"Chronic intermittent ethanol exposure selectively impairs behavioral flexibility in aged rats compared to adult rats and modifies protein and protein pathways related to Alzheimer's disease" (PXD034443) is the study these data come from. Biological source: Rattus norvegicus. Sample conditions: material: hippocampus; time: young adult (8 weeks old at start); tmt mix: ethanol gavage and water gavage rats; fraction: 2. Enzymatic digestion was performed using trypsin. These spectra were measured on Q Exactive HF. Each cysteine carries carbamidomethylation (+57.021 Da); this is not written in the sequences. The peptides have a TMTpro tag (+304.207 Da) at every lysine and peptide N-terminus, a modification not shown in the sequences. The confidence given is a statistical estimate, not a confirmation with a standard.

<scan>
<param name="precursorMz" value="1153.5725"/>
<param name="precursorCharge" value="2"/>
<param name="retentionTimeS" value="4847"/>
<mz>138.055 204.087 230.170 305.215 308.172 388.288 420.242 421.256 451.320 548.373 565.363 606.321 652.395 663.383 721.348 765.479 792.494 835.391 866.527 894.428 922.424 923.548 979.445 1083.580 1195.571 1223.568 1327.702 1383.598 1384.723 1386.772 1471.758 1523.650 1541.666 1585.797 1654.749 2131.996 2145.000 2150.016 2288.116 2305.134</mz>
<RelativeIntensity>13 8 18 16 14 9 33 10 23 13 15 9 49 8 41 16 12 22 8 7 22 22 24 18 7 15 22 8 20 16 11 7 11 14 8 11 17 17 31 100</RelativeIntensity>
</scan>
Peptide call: DWDNSGPFCGTISNK
Confidence: 0.99
Modifications: only the fixed ones; Formula: C88[13C]14H154N22[15N]4O32S; Calculated monoisotopic mass: 2305.1294 Da; Precursor error: +0.4 ppm; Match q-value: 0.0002; Observed mass: 2305.130 Da; Residues the ladder does not order: P7-F8
Peak labels:
- tag ion, 305.215
- b1, 420.242
- y1, 451.320
- y2, 565.363
- b2, 606.321
- y3, 652.395
- b3, 721.348
- y4, 765.479
- b4, 835.391
- y5, 866.527
- a5, 894.428
- b5, 922.424
- y6, 923.548
- b6, 979.445
- y7, 1083.580
- a8, 1195.571
- b8, 1223.568
- y9, 1327.702
- b9, 1383.598
- y10, 1384.723
- y11, 1471.758
- b11-H2O, 1523.650
- b11, 1541.666
- y12, 1585.797
- b12, 1654.749